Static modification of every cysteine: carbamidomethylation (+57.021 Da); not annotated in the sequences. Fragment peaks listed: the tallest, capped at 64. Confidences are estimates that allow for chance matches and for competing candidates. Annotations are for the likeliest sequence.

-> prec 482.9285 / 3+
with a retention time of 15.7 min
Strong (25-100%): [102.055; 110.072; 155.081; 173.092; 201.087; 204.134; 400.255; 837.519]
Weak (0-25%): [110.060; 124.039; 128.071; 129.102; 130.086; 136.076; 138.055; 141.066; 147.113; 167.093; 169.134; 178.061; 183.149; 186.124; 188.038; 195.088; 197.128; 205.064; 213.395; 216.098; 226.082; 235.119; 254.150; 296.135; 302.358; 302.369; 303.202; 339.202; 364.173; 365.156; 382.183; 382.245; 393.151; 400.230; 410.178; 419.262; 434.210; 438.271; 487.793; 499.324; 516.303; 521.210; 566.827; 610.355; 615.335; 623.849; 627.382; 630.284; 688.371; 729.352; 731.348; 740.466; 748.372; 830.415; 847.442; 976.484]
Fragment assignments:
m/z 147.113: y1
m/z 204.134: y2
m/z 303.202: y3
m/z 400.255: y4
m/z 499.324: y5
m/z 627.382: y6
m/z 740.466: y7
m/z 837.519: y8
m/z 419.262: y8^2
m/z 487.793: y9^2
m/z 516.303: y10^2
m/z 566.827: y11^2
m/z 623.849: y12^2
m/z 688.371: y13^2
m/z 201.087: b2
m/z 129.102: y1-18
m/z 130.086: y1-17
m/z 186.124: y2-18
m/z 382.245: y4-18
m/z 610.355: y6-17
m/z 615.335: y12-17^2
m/z 173.092: a2
m/z 167.093: internal-GH-28
m/z 169.134: internal-VP-28
m/z 195.088: internal-GH
m/z 197.128: internal-VP
m/z 216.098: internal-NT
m/z 235.119: internal-HP
m/z 254.150: internal-PVG
m/z 296.135: internal-TGH
m/z 339.202: internal-PIQ
m/z 410.178: internal-NTGH
m/z 438.271: internal-PIQV
m/z 102.055: imm(E)
m/z 110.072: imm(H)
Proposed sequence: AENTGHPIQVPVGK [0.99]
Chemical formula: C63H103N19O20 | Precursor mass error: +0.7 ppm | Intensity explained: 74% | Bonds covered: 13 of 13 | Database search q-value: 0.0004 | Protein match: ATP synthase subunit beta (atpD, Q5ZRA1) | Protein positions: 67-80 | Residues whose order the peaks leave open: none

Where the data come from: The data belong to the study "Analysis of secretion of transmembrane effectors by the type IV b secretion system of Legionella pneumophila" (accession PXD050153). The origin of the sample is Legionella pneumophila. Digestion of the proteins employed trypsin. Precursors were fragmented using HCD; instrument: Q Exactive.